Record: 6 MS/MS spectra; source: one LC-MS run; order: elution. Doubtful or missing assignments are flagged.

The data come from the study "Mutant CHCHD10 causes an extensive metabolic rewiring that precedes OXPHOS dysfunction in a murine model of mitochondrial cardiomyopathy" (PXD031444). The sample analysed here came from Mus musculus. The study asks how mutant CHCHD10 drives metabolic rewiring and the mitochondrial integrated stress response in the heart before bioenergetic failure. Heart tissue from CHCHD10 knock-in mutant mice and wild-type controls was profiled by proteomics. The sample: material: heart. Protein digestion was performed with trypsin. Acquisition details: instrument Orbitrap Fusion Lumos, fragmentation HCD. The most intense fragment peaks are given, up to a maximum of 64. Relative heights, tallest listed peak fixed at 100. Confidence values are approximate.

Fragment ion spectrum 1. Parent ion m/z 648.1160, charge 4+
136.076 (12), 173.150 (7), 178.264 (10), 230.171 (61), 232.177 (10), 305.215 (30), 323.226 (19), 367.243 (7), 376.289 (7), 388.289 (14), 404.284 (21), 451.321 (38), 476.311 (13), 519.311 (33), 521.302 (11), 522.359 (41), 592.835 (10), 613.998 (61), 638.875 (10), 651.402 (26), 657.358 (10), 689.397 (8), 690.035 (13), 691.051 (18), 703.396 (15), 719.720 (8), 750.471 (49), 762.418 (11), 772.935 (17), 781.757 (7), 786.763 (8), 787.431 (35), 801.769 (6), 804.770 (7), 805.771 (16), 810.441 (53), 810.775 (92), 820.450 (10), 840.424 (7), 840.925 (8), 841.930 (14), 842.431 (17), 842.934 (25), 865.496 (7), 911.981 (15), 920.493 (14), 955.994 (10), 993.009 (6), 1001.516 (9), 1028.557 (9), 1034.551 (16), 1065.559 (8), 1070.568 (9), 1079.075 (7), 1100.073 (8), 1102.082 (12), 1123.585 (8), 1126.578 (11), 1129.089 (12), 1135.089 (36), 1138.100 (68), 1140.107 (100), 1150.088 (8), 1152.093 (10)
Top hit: [+304.2071]-VDK[+304.2071]VD[-18.0106]EERYDVEAK[+304.2071]
Confidence in the match: low
Other possibilities: [+304.2071]-VDK[+304.2071]VDE[-18.0106]ERYDVEAK[+304.2071] - very low
Precursor neutral mass: 2588.435 Da
Assignments (best match): immonium Y 136.076, tag ion 305.215, a1 376.289, b1 404.284, y1 451.321, b3^2 476.311, b2 519.311, b8^3 521.302, y2 522.359, y7^2 592.835, b10^3 613.998, b6^2 638.875, y3 651.402, y8^2 657.358, b12^3 690.035, y12^3 691.051, b7^2 703.396, y4 750.471, b8-NH3^2 772.935, y5 865.496, b10-NH3^2 911.981, b10^2 920.493, y6 1028.557, b12^2 1034.551

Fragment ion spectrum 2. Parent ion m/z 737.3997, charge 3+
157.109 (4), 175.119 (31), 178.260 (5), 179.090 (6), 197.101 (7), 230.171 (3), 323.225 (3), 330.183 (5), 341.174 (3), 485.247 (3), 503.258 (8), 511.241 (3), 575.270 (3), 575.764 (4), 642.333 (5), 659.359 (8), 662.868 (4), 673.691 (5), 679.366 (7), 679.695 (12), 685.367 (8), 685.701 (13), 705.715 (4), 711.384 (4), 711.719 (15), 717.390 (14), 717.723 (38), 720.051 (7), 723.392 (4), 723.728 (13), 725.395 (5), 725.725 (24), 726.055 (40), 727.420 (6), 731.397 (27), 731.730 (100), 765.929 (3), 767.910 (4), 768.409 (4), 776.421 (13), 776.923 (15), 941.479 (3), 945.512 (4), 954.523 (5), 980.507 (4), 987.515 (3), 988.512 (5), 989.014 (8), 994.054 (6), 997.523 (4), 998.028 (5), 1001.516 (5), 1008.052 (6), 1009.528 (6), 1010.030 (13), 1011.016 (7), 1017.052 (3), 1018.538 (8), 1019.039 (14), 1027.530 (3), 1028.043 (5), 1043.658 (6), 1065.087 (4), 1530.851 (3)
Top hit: [+304.2071]-RIQLVEEELDRAQER, carrying a sodium ion in place of a proton (+21.982 Da) at an undetermined site
Confidence in the match: low
Other possibilities: n/a
Precursor neutral mass: 2209.177 Da
Assignments: y1-H2O 157.109, y1 175.119, y5^2 330.183, y4-H2O 485.247, y4 503.258, y8-NH3^2 511.241, y9-H2O^2 575.270, y9-NH3^2 575.764, y5-NH3 642.333, y5 659.359, p-H2O^3 731.397, p-NH3^3 731.730, b10-NH3^2 767.910, b10-NH3^2+i 768.409, b10^2 776.421, b10^2+i 776.923, b13-NH3^2 945.512, b14-H2O^2 1009.528, b14-NH3^2 1010.030, b14^2 1018.538, b14^2+i 1019.039, b6 1043.658

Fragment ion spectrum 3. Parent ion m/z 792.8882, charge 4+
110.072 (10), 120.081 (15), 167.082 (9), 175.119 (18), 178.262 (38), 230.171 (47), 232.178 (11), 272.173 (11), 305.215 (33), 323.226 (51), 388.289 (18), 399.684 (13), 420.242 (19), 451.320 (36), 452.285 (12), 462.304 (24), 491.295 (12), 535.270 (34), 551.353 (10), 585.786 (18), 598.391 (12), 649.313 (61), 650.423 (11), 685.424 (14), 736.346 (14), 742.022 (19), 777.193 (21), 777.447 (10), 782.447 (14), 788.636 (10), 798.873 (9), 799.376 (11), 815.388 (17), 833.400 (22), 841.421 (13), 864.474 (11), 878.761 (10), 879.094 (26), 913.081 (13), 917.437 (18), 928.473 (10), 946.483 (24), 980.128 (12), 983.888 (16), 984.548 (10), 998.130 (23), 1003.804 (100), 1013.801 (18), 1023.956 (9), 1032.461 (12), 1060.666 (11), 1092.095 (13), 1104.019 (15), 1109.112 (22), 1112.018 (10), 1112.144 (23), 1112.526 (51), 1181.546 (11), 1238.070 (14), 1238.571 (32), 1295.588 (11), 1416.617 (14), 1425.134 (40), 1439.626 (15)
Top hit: [+304.2071]-DDNPSLPPFERPEAEAMC[+57.0215]TSFK[+304.2071] + a sodium ion in place of a proton (+21.982 Da) (site open)
Confidence in the match: low
Other possibilities: n/a
Precursor neutral mass: 3167.524 Da
Assignments: immonium F 120.081, tag ion 305.215, b1 420.242, y1 451.320, b2 535.270, y2 598.391, b3 649.313, y3 685.424, p-NH3^4 788.636, y11^2 798.873, y11^2+i 799.376, b5-H2O 815.388, b5 833.400, y20^3 878.761, y20^3+i 879.094, b6-H2O 928.473, b6 946.483, b17^2 1112.018

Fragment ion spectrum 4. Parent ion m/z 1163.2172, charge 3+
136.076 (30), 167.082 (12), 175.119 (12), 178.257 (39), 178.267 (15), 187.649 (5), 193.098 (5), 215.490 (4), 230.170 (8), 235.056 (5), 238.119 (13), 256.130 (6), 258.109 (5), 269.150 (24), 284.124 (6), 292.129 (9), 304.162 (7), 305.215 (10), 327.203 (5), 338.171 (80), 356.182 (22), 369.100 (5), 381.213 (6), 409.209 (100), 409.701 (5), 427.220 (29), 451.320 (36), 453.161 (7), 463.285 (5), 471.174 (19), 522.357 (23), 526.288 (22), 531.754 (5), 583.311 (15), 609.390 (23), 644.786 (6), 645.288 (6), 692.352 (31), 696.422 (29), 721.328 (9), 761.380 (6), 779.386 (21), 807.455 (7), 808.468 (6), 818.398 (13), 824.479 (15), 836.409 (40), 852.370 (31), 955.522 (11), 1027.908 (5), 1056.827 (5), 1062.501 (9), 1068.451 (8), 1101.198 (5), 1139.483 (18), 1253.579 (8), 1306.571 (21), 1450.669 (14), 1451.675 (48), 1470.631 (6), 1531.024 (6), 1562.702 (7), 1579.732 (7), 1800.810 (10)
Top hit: [+304.2071]-GTGGDSGPEEDYLSLGAEAC[+57.0215]NFMQSSAK[+304.2071] with an M+1 precursor
Confidence in the match: fairly high
Other possibilities: n/a
Explained intensity: 35%
Cleavages seen: 12 of 27
Precursor neutral mass: 3486.630 Da (M+1 peak)
Assignments: immonium Y 136.076, internal GAE 258.109, internal GPE 284.124, tag ion 305.215, y1 451.320, b2 463.285, internal PEED 471.174, y2 522.357, y3 609.390, b5 692.352, y4 696.422, b6-H2O 761.380, b6 779.386, y5-NH3 807.455, b7-H2O 818.398, y5 824.479, b7 836.409, y6 955.522, b9 1062.501, b11 1306.571

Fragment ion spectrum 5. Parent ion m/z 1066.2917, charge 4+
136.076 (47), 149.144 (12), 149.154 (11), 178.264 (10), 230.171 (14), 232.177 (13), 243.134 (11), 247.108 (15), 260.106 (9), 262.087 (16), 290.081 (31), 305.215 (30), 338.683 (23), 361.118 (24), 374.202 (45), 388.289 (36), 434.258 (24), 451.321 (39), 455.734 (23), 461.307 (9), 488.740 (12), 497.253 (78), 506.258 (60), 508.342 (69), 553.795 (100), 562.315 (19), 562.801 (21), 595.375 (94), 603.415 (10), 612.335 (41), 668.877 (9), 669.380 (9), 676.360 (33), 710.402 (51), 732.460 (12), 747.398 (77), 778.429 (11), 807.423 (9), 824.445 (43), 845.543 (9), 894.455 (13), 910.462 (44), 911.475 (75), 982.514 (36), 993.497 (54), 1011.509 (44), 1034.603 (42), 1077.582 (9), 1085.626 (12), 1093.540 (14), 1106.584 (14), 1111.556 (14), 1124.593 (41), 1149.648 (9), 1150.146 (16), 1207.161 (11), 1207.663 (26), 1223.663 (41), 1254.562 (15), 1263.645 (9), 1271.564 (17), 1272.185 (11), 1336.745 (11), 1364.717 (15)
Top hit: [+304.2071]-EQNAYTLVIEAVK[+304.2071]TEDEGEYVC[+57.0215]EASNDSGK[+304.2071] with an M+1 precursor
Confidence in the match: high
Other possibilities: n/a
Explained intensity: 66%
Cleavages seen: 21 of 29
Precursor neutral mass: 4261.138 Da (M+1 peak)
Assignments: immonium Y 136.076, internal IE 243.134, internal VC[+57.0215] 260.106, internal C[+57.0215]E-CO 262.087, internal C[+57.0215]E 290.081, tag ion 305.215, internal C[+57.0215]EA 361.118, b1 434.258, y1 451.321, y2 508.342, b2 562.315, y3 595.375, internal AVK[+304.2071] 603.415, b3 676.360, y4 710.402, internal EAVK[+304.2071] 732.460, b4 747.398, internal K[+304.2071]TED 778.429, y5-NH3 807.423, y5 824.445, y6-NH3 894.455, b5 910.462, y6 911.475, y7 982.514, b6-H2O 993.497, b6 1011.509, b13^2 1034.603, y8-H2O 1093.540, b7-H2O 1106.584, y8 1111.556, b7 1124.593, b15^2 1149.648, b15^2+i 1150.146, b16^2 1207.161, b16^2+i 1207.663, b8 1223.663, y9-NH3 1254.562, b9 1336.745, b19^2 1364.717

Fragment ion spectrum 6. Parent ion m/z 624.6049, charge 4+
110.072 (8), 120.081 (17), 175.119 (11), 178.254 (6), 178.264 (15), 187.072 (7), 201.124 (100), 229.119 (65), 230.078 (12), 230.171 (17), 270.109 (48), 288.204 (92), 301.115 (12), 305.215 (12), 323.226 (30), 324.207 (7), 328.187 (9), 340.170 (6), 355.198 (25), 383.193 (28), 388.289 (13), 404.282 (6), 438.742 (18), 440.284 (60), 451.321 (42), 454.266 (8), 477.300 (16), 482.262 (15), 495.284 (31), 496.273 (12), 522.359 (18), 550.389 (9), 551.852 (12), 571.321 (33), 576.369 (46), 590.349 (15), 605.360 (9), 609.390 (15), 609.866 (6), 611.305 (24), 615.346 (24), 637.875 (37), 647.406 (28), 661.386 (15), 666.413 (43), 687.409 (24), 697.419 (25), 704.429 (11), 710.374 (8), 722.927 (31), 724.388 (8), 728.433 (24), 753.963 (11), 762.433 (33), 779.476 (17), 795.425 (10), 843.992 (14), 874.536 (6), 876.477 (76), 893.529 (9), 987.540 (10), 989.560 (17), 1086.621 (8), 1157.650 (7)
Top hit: DIVPGDIVEIAVGDK[+304.2071]VPADIR
Confidence in the match: high
Other possibilities: n/a
Explained intensity: 45%
Cleavages seen: 13 of 20
Precursor neutral mass: 2494.390 Da
Assignments: y1 175.119, a2 201.124, b2 229.119, internal PGD 270.109, y2 288.204, tag ion 305.215, b3 328.187, internal PGDI 383.193, a5 454.266, b5 482.262, y7^2 551.852, y5 571.321, internal GDK[+304.2071] 605.360, internal PGDIVE 611.305, y9^2 637.875, internal DK[+304.2071]V 647.406, y10^2 687.409, internal VGDK[+304.2071] 704.429, b7 710.374, y11^2 722.927, y12^2 779.476, y13^2 843.992, y14^2 893.529